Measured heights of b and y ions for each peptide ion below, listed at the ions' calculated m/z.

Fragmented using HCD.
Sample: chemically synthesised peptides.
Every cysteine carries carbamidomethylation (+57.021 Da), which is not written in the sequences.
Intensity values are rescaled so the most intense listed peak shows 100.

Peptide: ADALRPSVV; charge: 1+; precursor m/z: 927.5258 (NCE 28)
258.108 4 b3+
371.193 3 b4+
401.239 14 y4+
527.294 27 b5+
741.462 100 y7+
810.447 9 b8+

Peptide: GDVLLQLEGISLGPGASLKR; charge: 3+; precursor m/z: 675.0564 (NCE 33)
175.119 35 y1+
272.124 100 b3+
364.724 19 y7++
385.208 51 b4+
393.235 17 y8++
493.293 12 y10++
498.292 24 b5+
578.346 25 y12++
642.867 44 y13++
699.409 41 y14++
728.441 40 y7+
763.438 68 y15++
785.463 88 y8+
819.981 76 y16++
876.523 21 y17++
898.547 27 y9+
985.579 85 y10+
1155.684 32 y12+
1284.727 20 y13+

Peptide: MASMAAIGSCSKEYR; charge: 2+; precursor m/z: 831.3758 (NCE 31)
175.119 6 y1+
203.085 9 b2+
290.117 27 b3+
338.182 14 y2+
421.157 4 b4+
467.225 6 y3+
492.194 10 b5+
493.722 3 y8++
550.264 9 y9++
563.232 13 b6+
585.782 8 y10++
595.320 2 y4+
621.301 9 y11++
676.316 3 b7+
682.352 5 y5+
686.821 7 y12++
730.337 18 y13++
765.856 8 y14++
842.383 8 y6+
929.415 15 y7+
986.436 100 y8+
1099.520 47 y9+
1170.557 44 y10+
1241.594 30 y11+
1324.569 2 b13+
1372.635 5 y12+
1459.667 8 y13+
1487.633 2 b14+

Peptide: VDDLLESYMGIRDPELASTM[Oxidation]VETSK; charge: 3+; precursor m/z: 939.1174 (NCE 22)
147.113 3 y1+
215.103 13 b2+
234.145 3 y2+
330.130 43 b3+
335.193 9 y3+
443.214 40 b4+
464.235 5 y4+
541.774 3 y10++
556.298 37 b5+
563.304 5 y5+
654.821 21 y12++
685.340 27 b6+
696.845 7 b12++
710.339 4 y6+
712.335 6 y13++
754.359 17 b13++
772.372 10 b7+
790.385 65 y14++
811.387 9 y7+
846.927 13 y15++
867.406 16 b15++
875.438 69 y16++
898.419 35 y8+
923.948 10 b16++
935.436 12 b8+
940.958 48 y17++
959.467 14 b17++
969.456 26 y9+
1002.983 3 b18++
1022.490 35 y18++
1066.006 79 y19++
1082.540 11 y10+
1123.498 9 b10+
1130.527 100 y20++
1187.069 54 y21++
1236.582 8 b11+
1243.611 8 y22++
1301.125 11 y23++
1308.635 8 y12+
1358.638 7 y24++
1392.683 5 b12+
1423.662 5 y13+
1507.710 7 b13+

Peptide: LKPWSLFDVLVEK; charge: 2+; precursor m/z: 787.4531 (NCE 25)
147.113 1 y1+
242.186 22 b2+
276.155 3 y2+
339.239 1 b3+
375.224 2 y3+
488.308 1 y4+
525.318 1 b4+
543.803 1 b9++
587.376 3 y5+
612.350 1 b5+
618.337 1 y10++
649.879 1 b11++
666.864 100 y11++
702.403 2 y6+
714.400 1 b12++
725.434 1 b6+
730.911 5 y12++
849.472 4 y7+
872.503 1 b7+
962.556 2 y8+
987.530 1 b8+
1049.588 9 y9+
1086.598 1 b9+
1199.682 1 b10+
1235.667 3 y10+
1298.751 2 b11+
1332.720 36 y11+
1427.793 1 b12+

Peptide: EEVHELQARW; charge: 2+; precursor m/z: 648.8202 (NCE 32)
205.097 3 y1+
259.092 30 b2+
358.161 2 b3+
361.198 6 y2+
432.235 12 y3+
470.243 100 y7++
495.220 14 b4+
519.778 27 y8++
546.775 27 b9++
560.294 23 y4+
584.299 6 y9++
624.262 16 b5+
673.378 53 y5+
737.346 5 b6+
802.421 92 y6+
865.405 3 b7+
936.442 1 b8+
939.480 55 y7+
1038.548 13 y8+
1167.591 1 y9+

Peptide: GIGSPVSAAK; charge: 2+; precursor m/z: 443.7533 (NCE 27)
147.113 2 y1+
171.113 24 b2+
218.150 2 y2+
228.134 6 b3+
286.674 7 y6++
289.187 2 y3+
315.166 7 b4+
330.190 1 y7++
376.219 7 y4+
412.219 1 b5+
415.243 1 y9++
475.287 2 y5+
511.287 1 b6+
572.340 43 y6+
598.320 1 b7+
659.372 8 y7+
716.394 100 y8+
740.394 1 b9+

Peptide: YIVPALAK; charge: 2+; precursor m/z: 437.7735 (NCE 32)
147.113 7 y1+
218.150 15 y2+
250.166 21 y5++
277.155 58 b2+
299.700 1 y6++
331.234 19 y3+
376.223 1 b3+
402.271 9 y4+
499.324 100 y5+
598.392 100 y6+
711.476 16 y7+

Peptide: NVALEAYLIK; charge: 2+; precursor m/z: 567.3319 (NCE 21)
147.113 3 y1+
214.119 47 b2+
260.197 2 y2+
285.156 19 b3+
373.281 2 y3+
398.240 6 b4+
425.258 1 y7++
460.776 1 y8++
510.310 2 y9++
527.282 2 b5+
536.344 3 y4+
598.320 1 b6+
607.381 5 y5+
736.424 16 y6+
761.383 1 b7+
849.508 26 y7+
874.467 1 b8+
920.545 100 y8+
987.551 1 b9+
1019.614 1 y9+

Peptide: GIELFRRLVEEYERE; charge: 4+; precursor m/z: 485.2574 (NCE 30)
148.060 1 y1+
171.113 3 b2+
298.637 1 y4++
300.155 1 b3+
304.162 2 y2+
433.204 5 y3+
436.759 1 b7++
460.241 1 y10+++
493.301 1 b8++
509.263 1 y11+++
542.835 1 b9++
546.958 14 y12+++
589.972 100 y13+++
596.267 4 y4+
607.356 3 b10++
611.807 1 y9++
627.667 2 y14+++
671.878 6 b11++
725.310 1 y5+
753.409 1 b12++
854.353 1 y6+

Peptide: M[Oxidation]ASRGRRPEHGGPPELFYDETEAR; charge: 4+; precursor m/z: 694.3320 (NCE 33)
175.119 12 y1+
246.156 19 y2+
375.199 8 y3+
436.883 10 b12+++
442.193 6 y7++
469.234 28 b13+++
476.246 25 y4+
501.585 7 b14+++
515.727 2 y8++
529.270 8 b9++
544.599 100 b15+++
582.294 64 b16+++
597.799 2 b10++
605.289 43 y5+
631.316 28 b17+++
654.821 13 b12++
685.671 6 b18+++
703.347 6 b13++
720.316 86 y6+
724.013 16 b19+++
816.395 52 b15++
872.937 28 b16++
883.379 87 y7+
946.471 15 b17++
1030.448 35 y8+
1143.532 9 y9+
1369.627 3 y11+

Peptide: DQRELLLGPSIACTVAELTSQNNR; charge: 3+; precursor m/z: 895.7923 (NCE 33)
175.119 17 y1+
289.162 10 y2+
400.194 4 b3+
403.205 19 y3+
463.259 5 b8++
511.785 5 b9++
529.237 8 b4+
531.263 22 y4+
555.301 11 b10++
611.843 7 b11++
618.295 70 y5+
642.321 22 b5+
647.362 19 b12++
719.343 93 y6+
755.405 45 b6+
777.901 4 b14++
832.427 60 y7+
862.954 5 b16++
868.489 97 b7+
925.510 45 b8+
961.470 63 y8+
1032.507 100 y9+
1109.595 18 b10+
1131.575 23 y10+
1222.679 15 b11+
1232.623 19 y11+
1293.716 20 b12+
1392.654 9 y12+
1463.691 6 y13+

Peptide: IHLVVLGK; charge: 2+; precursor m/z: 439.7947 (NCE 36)
147.113 23 y1+
204.134 61 y2+
251.150 100 b2+
317.218 46 y3+
364.234 35 b3+
383.253 31 y7++
416.287 19 y4+
463.303 13 b4+
515.355 16 y5+
562.371 9 b5+
628.439 18 y6+
765.498 2 y7+

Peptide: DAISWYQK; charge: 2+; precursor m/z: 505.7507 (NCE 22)
147.113 6 y1+
187.071 26 b2+
275.171 3 y2+
300.155 18 b3+
356.177 1 y5++
387.187 5 b4+
412.719 31 y6++
438.235 7 y3+
448.237 1 y7++
573.267 1 b5+
624.314 16 y4+
711.346 100 y5+
736.330 1 b6+
824.430 34 y6+
864.389 2 b7+